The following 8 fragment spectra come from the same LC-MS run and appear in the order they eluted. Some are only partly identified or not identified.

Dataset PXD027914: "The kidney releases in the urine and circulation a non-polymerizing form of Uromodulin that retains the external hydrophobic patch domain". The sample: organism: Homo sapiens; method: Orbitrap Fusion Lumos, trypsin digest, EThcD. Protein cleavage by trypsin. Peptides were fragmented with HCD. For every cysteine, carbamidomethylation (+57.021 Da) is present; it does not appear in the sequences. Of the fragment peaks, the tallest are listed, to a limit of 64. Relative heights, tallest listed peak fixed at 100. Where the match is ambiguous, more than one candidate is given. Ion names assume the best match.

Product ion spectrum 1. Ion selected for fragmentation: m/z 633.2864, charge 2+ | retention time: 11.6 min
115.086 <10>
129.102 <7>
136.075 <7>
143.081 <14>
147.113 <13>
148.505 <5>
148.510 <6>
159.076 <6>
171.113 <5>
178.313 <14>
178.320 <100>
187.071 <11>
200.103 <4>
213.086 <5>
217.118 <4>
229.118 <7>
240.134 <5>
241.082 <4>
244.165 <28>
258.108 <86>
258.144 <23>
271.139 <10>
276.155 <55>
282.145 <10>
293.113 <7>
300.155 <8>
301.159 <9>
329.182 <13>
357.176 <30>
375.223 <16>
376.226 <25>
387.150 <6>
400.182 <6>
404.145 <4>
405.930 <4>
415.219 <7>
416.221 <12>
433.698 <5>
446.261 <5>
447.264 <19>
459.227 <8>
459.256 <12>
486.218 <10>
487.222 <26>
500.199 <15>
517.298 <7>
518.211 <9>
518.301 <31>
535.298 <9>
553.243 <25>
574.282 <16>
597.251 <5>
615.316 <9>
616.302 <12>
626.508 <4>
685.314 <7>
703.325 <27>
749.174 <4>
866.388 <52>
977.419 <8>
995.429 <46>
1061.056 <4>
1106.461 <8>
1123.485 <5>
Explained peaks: 147.11 [y1 +K]; 244.17 [y2 +P]; 459.26 [y4 +NT]; 574.28 [y5 +D]; 703.33 [y6 +E]; 866.39 [y7 +Y]; 433.70 [y7++]; 995.43 [y8 +E]; 1123.49 [y9 +Q]; 143.08 [b2 +AA]; 271.14 [b3 +Q]; 400.18 [b4 +E]; 129.10 [y1-H2O]; 685.31 [y6-H2O]; 977.42 [y8-H2O]; 1106.46 [y9-NH3]; 553.24 [y9-H2O++]; 115.09 [a2]; 136.08 [imm(Y)]
Likeliest peptide: AAQEYEDNTPK [99%]
Calculated mass: 1264.5572 Da | Matched intensity: 31% | Residues whose order the peaks leave open: N8-T9

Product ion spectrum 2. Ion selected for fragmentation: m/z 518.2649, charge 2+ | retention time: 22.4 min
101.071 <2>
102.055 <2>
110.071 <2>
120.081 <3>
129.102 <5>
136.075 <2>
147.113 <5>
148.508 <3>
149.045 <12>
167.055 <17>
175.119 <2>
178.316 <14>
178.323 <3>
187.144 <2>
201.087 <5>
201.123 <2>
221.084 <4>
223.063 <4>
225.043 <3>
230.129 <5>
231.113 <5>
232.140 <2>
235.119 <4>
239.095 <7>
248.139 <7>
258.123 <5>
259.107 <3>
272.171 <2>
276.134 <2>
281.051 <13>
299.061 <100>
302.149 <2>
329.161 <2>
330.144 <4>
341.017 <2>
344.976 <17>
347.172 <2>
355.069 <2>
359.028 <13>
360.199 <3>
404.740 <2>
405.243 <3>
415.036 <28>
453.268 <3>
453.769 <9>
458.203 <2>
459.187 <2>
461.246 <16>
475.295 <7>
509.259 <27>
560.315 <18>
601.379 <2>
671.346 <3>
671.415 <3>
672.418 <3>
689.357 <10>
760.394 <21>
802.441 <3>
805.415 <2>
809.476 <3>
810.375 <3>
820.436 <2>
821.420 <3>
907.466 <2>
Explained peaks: 175.12 [y1 +R]; 232.14 [y2 +G]; 360.20 [y3 +Q]; 461.25 [y4 +T]; 560.32 [y5 +V]; 689.36 [y6 +E]; 760.39 [y7 +A]; 907.47 [y8 +F]; 276.13 [b2 +QF]; 347.17 [b3 +A]; 671.35 [y6-H2O]; 258.12 [b2-H2O]; 259.11 [b2-NH3]; 329.16 [b3-H2O]; 330.14 [b3-NH3]; 458.20 [b4-H2O]; 459.19 [b4-NH3]; 101.07 [a1]; 248.14 [a2]; 509.26 [precursor-H2O++]; 102.06 [imm(E)]; 120.08 [imm(F)]
Likeliest peptide: QFAEVTQGR [99%]
Calculated mass: 1034.5145 Da | Matched intensity: 30% | Residues whose order the peaks leave open: none

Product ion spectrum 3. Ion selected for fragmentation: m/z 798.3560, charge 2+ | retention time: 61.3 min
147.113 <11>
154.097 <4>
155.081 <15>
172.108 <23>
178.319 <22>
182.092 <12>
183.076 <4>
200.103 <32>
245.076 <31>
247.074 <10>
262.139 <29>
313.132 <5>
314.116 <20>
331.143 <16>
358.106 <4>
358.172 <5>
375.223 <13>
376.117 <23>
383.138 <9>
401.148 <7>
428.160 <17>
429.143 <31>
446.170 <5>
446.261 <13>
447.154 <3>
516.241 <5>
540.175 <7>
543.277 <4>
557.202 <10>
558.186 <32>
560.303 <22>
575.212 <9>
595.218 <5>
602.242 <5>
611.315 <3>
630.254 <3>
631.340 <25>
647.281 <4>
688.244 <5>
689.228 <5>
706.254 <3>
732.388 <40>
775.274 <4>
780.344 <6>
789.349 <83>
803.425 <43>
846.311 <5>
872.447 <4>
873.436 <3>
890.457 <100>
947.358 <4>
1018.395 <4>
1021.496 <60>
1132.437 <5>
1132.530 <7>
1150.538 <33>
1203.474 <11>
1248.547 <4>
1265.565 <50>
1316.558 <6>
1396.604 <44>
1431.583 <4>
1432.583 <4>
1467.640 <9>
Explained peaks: 147.11 [y1 +K]; 262.14 [y2 +D]; 375.22 [y3 +I]; 446.26 [y4 +A]; 560.30 [y5 +N]; 631.34 [y6 +A]; 732.39 [y7 +T]; 803.43 [y8 +A]; 890.46 [y9 +S]; 1021.50 [y10 +M]; 1150.54 [y11 +E]; 1265.57 [y12 +D]; 1396.60 [y13 +M]; 1467.64 [y14 +A]; 200.10 [b2 +QA]; 331.14 [b3 +M]; 446.17 [b4 +D]; 575.21 [b5 +E]; 706.25 [b6 +M]; 543.28 [y5-NH3]; 872.45 [y9-H2O]; 873.44 [y9-NH3]; 1132.53 [y11-H2O]; 1248.55 [y12-NH3]; 182.09 [b2-H2O]; 183.08 [b2-NH3]; 313.13 [b3-H2O]; 314.12 [b3-NH3]; 428.16 [b4-H2O]; 429.14 [b4-NH3]; 557.20 [b5-H2O]; 558.19 [b5-NH3]; 688.24 [b6-H2O]; 689.23 [b6-NH3]; 775.27 [b7-H2O]; 846.31 [b8-H2O]; 947.36 [b9-H2O]; 1018.40 [b10-H2O]; 1132.44 [b11-H2O]; 1203.47 [b12-H2O]; 1316.56 [b13-H2O]; 1431.58 [b14-H2O]; 1432.58 [b14-NH3]; 172.11 [a2]; 789.35 [precursor-H2O++]; 245.08 [internal DE]; 247.07 [internal MD]; 358.11 [internal MDE-H2O]; 358.17 [internal ATAN]; 376.12 [internal MDE]; 447.15 [internal AMDE]
Likeliest peptide: QAMDEMSATANAIDK [99%]
Calculated mass: 1594.6967 Da | Matched intensity: 91% | Residues whose order the peaks leave open: none

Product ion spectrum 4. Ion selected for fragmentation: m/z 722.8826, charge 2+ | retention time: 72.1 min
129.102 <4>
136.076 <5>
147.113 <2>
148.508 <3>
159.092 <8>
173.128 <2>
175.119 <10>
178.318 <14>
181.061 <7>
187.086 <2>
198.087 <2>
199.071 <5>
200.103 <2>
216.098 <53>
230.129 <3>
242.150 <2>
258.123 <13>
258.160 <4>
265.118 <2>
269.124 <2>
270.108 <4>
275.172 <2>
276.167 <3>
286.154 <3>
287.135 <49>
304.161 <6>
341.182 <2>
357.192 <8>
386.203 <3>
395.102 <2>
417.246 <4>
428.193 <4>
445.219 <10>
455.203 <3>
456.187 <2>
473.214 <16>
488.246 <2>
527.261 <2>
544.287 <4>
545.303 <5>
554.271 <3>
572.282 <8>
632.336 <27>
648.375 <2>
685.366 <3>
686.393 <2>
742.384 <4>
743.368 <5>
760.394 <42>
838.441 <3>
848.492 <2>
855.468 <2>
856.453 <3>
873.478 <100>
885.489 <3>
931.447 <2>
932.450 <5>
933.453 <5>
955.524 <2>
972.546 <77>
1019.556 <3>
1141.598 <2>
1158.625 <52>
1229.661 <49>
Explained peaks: 175.12 [y1 +R]; 304.16 [y2 +E]; 417.25 [y3 +I]; 545.30 [y4 +Q]; 632.34 [y5 +S]; 760.39 [y6 +Q]; 873.48 [y7 +L]; 972.55 [y8 +V]; 1158.63 [y9 +W]; 1229.66 [y10 +A]; 216.10 [b2 +SQ]; 287.14 [b3 +A]; 473.21 [b4 +W]; 572.28 [b5 +V]; 685.37 [b6 +L]; 1141.60 [b10]; 286.15 [y2-H2O]; 742.38 [y6-H2O]; 743.37 [y6-NH3]; 855.47 [y7-H2O]; 856.45 [y7-NH3]; 955.52 [y8-NH3]; 198.09 [b2-H2O]; 199.07 [b2-NH3]; 269.12 [b3-H2O]; 270.11 [b3-NH3]; 455.20 [b4-H2O]; 456.19 [b4-NH3]; 554.27 [b5-H2O]; 445.22 [a4]; 544.29 [a5]; 200.10 [internal QA]; 230.13 [internal AW-CO]; 242.15 [internal LQ]; 258.12 [internal AW]; 357.19 [internal AWV]; 159.09 [imm(W)]
Likeliest peptide: SQAWVLQSQIER [99%]
Calculated mass: 1443.7470 Da | Matched intensity: 87% | Residues whose order the peaks leave open: S1-Q2

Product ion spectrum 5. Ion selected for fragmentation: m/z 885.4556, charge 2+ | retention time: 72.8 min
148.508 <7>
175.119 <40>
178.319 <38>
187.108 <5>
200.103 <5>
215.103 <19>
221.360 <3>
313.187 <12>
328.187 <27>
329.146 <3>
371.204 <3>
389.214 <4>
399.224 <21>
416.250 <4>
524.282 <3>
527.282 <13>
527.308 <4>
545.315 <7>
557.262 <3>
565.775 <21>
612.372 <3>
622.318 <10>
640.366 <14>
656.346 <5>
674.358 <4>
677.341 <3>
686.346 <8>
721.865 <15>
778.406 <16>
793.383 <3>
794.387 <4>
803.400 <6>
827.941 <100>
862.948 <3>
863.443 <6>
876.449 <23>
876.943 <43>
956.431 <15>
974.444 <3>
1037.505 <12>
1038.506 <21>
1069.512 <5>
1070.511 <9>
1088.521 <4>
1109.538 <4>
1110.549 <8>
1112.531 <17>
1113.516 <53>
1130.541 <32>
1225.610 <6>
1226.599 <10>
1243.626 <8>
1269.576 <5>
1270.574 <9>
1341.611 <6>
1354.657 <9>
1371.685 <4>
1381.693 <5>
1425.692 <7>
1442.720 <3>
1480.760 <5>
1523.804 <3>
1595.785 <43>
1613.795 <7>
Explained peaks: 175.12 [y1 +R]; 389.21 [y3 +VD]; 545.32 [y4 +R]; 674.36 [y5 +E]; 803.40 [y6 +E]; 1130.54 [y9 +PTE]; 565.78 [y9++]; 1243.63 [y10 +L]; 622.32 [y10++]; 1371.69 [y11 +Q]; 686.35 [y11++]; 1442.72 [y12 +A]; 721.87 [y12++]; 778.41 [y13++ +L]; 827.94 [y14++ +V]; 215.10 [b2 +DV]; 328.19 [b3 +L]; 399.22 [b4 +A]; 527.28 [b5 +Q]; 640.37 [b6 +L]; 1381.69 [b12]; 1480.76 [b13 +V]; 1595.79 [b14 +D]; 371.20 [y3-H2O]; 527.31 [y4-H2O]; 656.35 [y5-H2O]; 1112.53 [y9-H2O]; 1113.52 [y9-NH3]; 557.26 [y9-NH3++]; 1226.60 [y10-NH3]; 1354.66 [y11-NH3]; 677.34 [y11-H2O++]; 1425.69 [y12-NH3]; 187.11 [a2]; 612.37 [a6]; 876.45 [precursor-H2O++]; 876.94 [precursor-NH3++]; 200.10 [internal AQ]; 313.19 [internal LAQ]
Likeliest peptide: DVLAQLPTEEERVDR [99%]
Calculated mass: 1768.8955 Da | Matched intensity: 77% | Residues whose order the peaks leave open: P7-E9
Likely also present: VAEQACAPFGPDVYSR/2 at m/z 883.91, with 524.28 [y4]; 793.38 [y7]; 974.44 [b9]; 1037.51 [y9]

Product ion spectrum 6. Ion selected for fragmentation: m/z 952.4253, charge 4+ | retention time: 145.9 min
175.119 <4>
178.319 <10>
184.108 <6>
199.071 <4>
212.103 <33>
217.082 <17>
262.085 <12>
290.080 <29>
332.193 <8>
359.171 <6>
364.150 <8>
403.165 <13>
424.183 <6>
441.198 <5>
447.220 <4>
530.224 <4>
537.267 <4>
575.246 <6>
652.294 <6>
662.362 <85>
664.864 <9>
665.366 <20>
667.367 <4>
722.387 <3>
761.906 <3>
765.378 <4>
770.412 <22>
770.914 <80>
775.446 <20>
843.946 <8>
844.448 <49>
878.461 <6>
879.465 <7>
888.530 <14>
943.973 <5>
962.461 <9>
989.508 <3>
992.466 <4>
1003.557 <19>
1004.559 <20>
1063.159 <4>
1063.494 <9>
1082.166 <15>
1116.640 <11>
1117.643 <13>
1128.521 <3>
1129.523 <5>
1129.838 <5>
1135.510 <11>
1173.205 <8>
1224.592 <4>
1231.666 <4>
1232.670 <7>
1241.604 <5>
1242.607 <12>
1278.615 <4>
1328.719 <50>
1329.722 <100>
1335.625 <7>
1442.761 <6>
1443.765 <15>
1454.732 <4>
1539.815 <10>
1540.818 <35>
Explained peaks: 332.19 [y3 +GQK]; 447.22 [y4 +D]; 962.46 [y9]; 1278.62 [y12 +GMK]; 1335.63 [y24++]; 992.47 [y27+++ +GFT]; 1063.16 [y29+++ +PD]; 1082.17 [y30+++ +G]; 1135.51 [y31+++ +C]; 1173.21 [y32+++ +I]; 290.08 [b2 +CE]; 403.17 [b3 +I]; 537.27 [y10-NH3++]; 262.09 [a2]; 1063.49 [y29+++ isotope]
Likeliest peptide: CEICGPDGFTPDKATLDYMVEEGMKGDMLVDGQK [45%]; CEICGPDGFTPDKATLDYMVEEGMKGDMIVDGQK [45%]
These differ only by I and L, which have the same mass.
Likely also present: SEFPNPDLDLLPGSFVR/2 at m/z 951.98, with 175.12 [y1]; 217.08 [b2]; 364.15 [b3]; 575.25 [b5]; 662.36 [y6]; 775.45 [y7]; 888.53 [y8]; 1003.56 [y9]; 1116.64 [y10]; 1128.52 [b10]; 1231.67 [y11]; 1241.60 [b11]; 1328.72 [y12]; 1442.76 [y13]; 1539.82 [y14]

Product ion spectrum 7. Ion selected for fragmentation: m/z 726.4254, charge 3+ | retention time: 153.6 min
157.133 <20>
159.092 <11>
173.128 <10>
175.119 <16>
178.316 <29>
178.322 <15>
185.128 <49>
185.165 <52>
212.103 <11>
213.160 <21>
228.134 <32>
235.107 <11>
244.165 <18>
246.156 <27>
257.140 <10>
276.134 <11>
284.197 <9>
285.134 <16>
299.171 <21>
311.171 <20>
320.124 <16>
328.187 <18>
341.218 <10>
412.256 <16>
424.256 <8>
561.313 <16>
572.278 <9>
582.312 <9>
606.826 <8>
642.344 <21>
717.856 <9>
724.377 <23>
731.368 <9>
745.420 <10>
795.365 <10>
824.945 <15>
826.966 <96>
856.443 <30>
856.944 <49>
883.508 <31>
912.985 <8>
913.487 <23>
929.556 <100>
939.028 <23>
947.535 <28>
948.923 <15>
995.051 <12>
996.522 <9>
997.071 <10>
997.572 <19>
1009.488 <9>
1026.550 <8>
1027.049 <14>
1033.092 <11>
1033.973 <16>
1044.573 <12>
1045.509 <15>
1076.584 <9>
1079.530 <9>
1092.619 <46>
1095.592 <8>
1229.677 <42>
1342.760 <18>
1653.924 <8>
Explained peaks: 175.12 [y1 +R]; 929.56 [y9]; 1092.62 [y10 +Y]; 1229.68 [y11 +H]; 1342.76 [y12 +L]; 826.97 [y15++ +PNV]; 883.51 [y16++ +L]; 947.54 [y17++ +Q]; 997.07 [y18++ +V]; 185.13 [b2 +IA]; 284.20 [b3 +V]; 412.26 [b4 +Q]; 606.83 [y11-NH3++]; 939.03 [y17-NH3++]; 157.13 [a2]; 276.13 [internal FGA]; 299.17 [internal AVQ]; 311.17 [internal PNV]; 341.22 [internal VQL]; 424.26 [internal LPNV]; 561.31 [internal PNVLH]; 724.38 [internal PNVLHY]; 997.57 [y18++ isotope]
Likeliest peptide: IAVQLPNVLHYPVAVFGALR [90%]
Calculated mass: 2176.2521 Da | Matched intensity: 49% | Residues whose order the peaks leave open: I1-A2, P6-V8, P12-L19
Likely also present: IVDFGAFVNILPGKDGLVHISM(+15.99)LSDAR/4 at m/z 725.89, with 213.16 [b2]; 246.16 [y2]; 328.19 [b3]; 795.37 [y7]; 1045.51 [y9]; 1076.58 [b10]

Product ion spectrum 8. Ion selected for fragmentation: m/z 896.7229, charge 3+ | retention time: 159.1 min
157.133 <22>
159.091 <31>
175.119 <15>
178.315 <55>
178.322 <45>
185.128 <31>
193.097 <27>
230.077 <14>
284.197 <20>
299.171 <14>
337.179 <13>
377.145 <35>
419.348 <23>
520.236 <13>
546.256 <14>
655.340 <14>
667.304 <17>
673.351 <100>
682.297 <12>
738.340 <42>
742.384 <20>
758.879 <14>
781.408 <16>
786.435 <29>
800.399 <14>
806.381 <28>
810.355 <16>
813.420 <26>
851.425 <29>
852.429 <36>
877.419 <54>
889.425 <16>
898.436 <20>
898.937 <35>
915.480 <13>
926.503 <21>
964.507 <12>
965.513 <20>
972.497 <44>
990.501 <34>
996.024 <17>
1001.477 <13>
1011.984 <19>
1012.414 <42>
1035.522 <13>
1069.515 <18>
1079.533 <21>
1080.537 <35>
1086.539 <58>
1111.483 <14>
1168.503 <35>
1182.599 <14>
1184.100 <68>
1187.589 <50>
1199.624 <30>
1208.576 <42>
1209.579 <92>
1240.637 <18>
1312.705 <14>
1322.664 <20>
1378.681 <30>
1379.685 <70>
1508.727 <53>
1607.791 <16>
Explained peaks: 175.12 [y1 +R]; 682.30 [y5]; 810.36 [y6 +Q]; 1012.41 [y8 +SD]; 1111.48 [y9 +V]; 1168.50 [y10 +G]; 230.08 [b2 +ND]; 377.15 [b3 +F]; 159.09 [imm(W)]
Likeliest peptide: NDFVDPVFSDPTWGVSDQDMFNR [90%]
Calculated mass: 2687.1598 Da | Matched intensity: 12% | Residues whose order the peaks leave open: N1-D2, V4-W13, S16-D17, D19-N22
Likely also present: ALVEGIEDILAFEESR/2 at m/z 895.96, with 185.13 [b2]; 284.20 [b3]; 520.24 [y4]; 667.30 [y5]; 738.34 [y6]; 851.43 [y7]; 964.51 [y8]; 1079.53 [y9]; 1208.58 [y10]; 1378.68 [y12]